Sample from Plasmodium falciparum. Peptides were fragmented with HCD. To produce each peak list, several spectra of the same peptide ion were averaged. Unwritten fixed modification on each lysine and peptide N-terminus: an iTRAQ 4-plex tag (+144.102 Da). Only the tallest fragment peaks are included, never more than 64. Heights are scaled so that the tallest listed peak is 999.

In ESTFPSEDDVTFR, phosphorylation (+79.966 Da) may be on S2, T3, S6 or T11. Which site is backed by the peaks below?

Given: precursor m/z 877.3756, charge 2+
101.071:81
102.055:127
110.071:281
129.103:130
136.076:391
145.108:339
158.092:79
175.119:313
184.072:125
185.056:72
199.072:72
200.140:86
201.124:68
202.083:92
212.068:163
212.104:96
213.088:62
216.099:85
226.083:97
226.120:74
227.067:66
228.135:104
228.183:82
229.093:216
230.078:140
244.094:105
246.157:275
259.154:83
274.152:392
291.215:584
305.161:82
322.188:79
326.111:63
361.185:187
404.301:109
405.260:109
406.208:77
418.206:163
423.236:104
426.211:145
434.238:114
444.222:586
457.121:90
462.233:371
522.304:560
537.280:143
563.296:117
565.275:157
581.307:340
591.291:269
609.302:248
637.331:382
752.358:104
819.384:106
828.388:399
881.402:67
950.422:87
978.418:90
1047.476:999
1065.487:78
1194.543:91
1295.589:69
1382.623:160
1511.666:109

S6 fits b3 at 462.233 and b4 at 609.302; the alternative, T3, fails to. Checked against b2 at 361.185, b3 at 462.233 and b4 at 609.302: S6 fits, no fit for S2. S6, not T11, is consistent with y4 at 522.304, y5 at 637.331 and y6 at 752.358. The modified site is S6, giving ESTFPS[Phospho]EDDVTFR.

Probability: 0.99
Fragment assignments: y9-98 (1047.476), b3-18 (444.222), y4 (522.304), precursor-98(2+) (828.388), b1 (274.152), y5 (637.331), b3 (462.233), a4 (581.307), intact tag (145.108), y1 (175.119), a1 (246.157), b4-18 (591.291), b4 (609.302), b2 (361.185), y12-98 (1382.623), imm E (102.055), a3 (434.238), y6 (752.358), y3 (423.236), y10-98 (1194.543), y8-98 (950.422), y2-17 (305.161), y1-17 (158.092), y2 (322.188), y3-17 (406.208), y11-98 (1295.589), int. VT (201.124), y7 (881.402)